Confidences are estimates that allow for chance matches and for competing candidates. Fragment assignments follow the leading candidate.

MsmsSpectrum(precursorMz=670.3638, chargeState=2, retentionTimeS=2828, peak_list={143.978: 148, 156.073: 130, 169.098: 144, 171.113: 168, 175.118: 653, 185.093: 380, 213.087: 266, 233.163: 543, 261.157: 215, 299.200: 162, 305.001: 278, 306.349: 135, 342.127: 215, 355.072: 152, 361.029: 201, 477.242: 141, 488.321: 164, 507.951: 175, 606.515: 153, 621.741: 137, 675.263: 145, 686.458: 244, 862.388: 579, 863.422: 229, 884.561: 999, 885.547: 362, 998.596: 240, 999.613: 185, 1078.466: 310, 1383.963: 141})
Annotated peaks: y8 = 884.56, y1 = 175.12, a2 = 185.09, b2 = 213.09, y6 = 686.46, y9 = 998.60, b3 = 342.13, y4 = 488.32
Proposed peptides:
  DPENPTVVLTVR - near certain
Modifications: none | Molecular formula: C58H98N16O20 | Monoisotopic mass: 1338.7143 Da | Error: -1.0 ppm | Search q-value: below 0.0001 | From protein: DNA-binding response regulator MtrA (mtrA, P9WGM7) | Location: 208-219 | Observed mass: 1338.713 Da

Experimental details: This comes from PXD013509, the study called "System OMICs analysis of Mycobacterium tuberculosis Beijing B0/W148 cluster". The sample is from Mycobacterium tuberculosis. The sample was digested using trypsin. Measurements were performed with Q Exactive as the instrument.